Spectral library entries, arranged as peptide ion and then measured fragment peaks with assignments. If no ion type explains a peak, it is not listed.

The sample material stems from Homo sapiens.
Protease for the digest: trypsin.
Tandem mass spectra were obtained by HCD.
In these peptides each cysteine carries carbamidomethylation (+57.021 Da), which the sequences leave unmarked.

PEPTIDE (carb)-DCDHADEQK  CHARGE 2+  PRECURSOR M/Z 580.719
<pre>
101.072 | 10 <imm Q>
101.108 | 4 <imm K>
102.056 | 7 <imm E>
110.072 | 33 <imm H>
129.102 | 100 <y1-H2O>
130.086 | 43 <y1-NH3>
131.045 | 9 <a1>
133.043 | 16 <imm C(cam)>
147.113 | 52 <y1>
159.040 | 15 <b1>
209.105 | 5 <HA internal>
225.099 | 2 <DH-CO internal>
253.094 | 3 <DH internal>
257.161 | 23 <y2-H2O>
258.144 | 46 <y2-NH3>
275.171 | 23 <y2>
276.065 | 11 <CD internal>
319.073 | 5 <b2>
324.131 | 7 <DHA internal>
364.172 | 21 <y6 2+>
386.204 | 28 <y3-H2O>
404.213 | 15 <y3>
413.126 | 7 <CDH internal>
421.688 | 7 <y7 2+>
453.176 | 6 <HADE internal>
492.693 | 5 <y8-H2O 2+>
493.191 | 9 <y8-NH3 2+>
501.701 | 32 <y8 2+>
519.241 | 19 <y4>
543.162 | 10 <a4>
571.155 | 18 <b4>
571.716 | 6 <prec-H2O 2+>
572.207 | 38 <prec-NH3 2+>
590.278 | 34 <y5>
642.195 | 12 <b5>
727.337 | 24 <y6>
739.215 | 6 <b6-H2O>
757.221 | 33 <b6>
842.369 | 16 <y7>
858.274 | 6 <a7>
868.258 | 4 <b7-H2O>
886.263 | 32 <b7>
997.295 | 6 <b8-NH3>
1002.393 | 4 <y8>
1014.326 | 11 <b8>
</pre>
Posterior probability: 0.99